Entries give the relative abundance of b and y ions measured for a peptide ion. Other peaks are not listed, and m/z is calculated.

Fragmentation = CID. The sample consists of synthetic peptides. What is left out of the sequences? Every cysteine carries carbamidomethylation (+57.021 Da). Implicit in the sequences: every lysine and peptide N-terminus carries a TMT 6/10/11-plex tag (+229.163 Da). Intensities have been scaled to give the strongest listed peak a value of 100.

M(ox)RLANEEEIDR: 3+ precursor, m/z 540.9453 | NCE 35
175.119	19 y1
290.146	1 y2
403.230	9 y3
480.760	8 b6 2+
532.273	5 y4
533.307	1 b2
609.803	18 b8 2+
622.815	2 y10 2+
661.315	8 y5
666.345	6 b9 2+
723.858	100 b10 2+
790.358	2 y6
904.401	1 y7

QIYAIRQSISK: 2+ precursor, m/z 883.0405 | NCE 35
358.229	82 b1
376.276	43 y1
463.308	62 y2
471.313	62 b2
474.295	5 y6 2+
487.803	5 b6 2+
530.837	3 y7 2+
551.832	3 b7 2+
566.356	9 y8 2+
576.392	21 y3
595.348	3 b8 2+
634.376	55 b3
647.888	16 y9 2+
651.890	3 b9 2+
663.424	45 y4
695.406	16 b10 2+
704.430	67 y10 2+
705.413	87 b4
791.482	59 y5
818.497	53 b5
947.584	53 y6
974.598	43 b6
1060.668	28 y7
1102.657	14 b7
1131.705	41 y8
1189.689	12 b8
1294.768	86 y9
1302.773	39 b9
1389.805	32 b10
1407.852	100 y10

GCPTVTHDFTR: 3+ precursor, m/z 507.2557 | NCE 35
175.119	11 y1
276.167	3 y2
287.192	4 b1
338.164	77 y5 2+
388.688	45 y6 2+
423.235	79 y3
438.222	12 y7 2+
447.222	61 b2
488.746	6 y8 2+
491.753	15 b7 2+
537.272	5 y9 2+
538.262	96 y4
544.275	3 b3
549.266	42 b8 2+
617.288	4 y10 2+
622.800	9 b9 2+
645.323	50 b4
673.324	11 b10 2+
675.321	86 y5
744.391	48 b5
776.369	100 y6
845.439	30 b6
875.437	18 y7
976.485	1 y8
1073.537	1 y9

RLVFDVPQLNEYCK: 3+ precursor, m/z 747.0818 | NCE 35
376.276	12 y1
430.763	100 b5 2+
480.297	17 b6 2+
528.824	7 b7 2+
536.306	29 y2
592.853	29 b8 2+
598.424	2 b3
640.829	24 y8 2+
649.395	24 b9 2+
690.363	7 y9 2+
699.370	32 y3
706.417	29 b10 2+
770.938	41 b11 2+
828.412	12 y4
852.470	22 b12 2+
860.519	20 b5
932.485	7 b13 2+
942.455	27 y5
959.588	29 b6
1055.539	10 y6
1056.640	5 b7
1183.598	2 y7
1184.699	7 b8
1280.651	7 y8
1297.783	2 b9
1379.719	15 y9

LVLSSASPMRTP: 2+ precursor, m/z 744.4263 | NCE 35
343.254	38 b1
344.676	4 y6 2+
373.219	1 y3
442.323	47 b2
504.260	2 y4
555.407	31 b3
573.303	1 y11 2+
601.313	19 y5
636.371	100 b10 2+
642.439	19 b4
686.895	43 b11 2+
688.345	21 y6
729.471	22 b5
759.382	10 y7
800.508	18 b6
846.414	19 y8
887.540	49 b7
933.446	46 y9
984.593	1 b8
1046.530	47 y10
1115.633	8 b9
1145.598	43 y11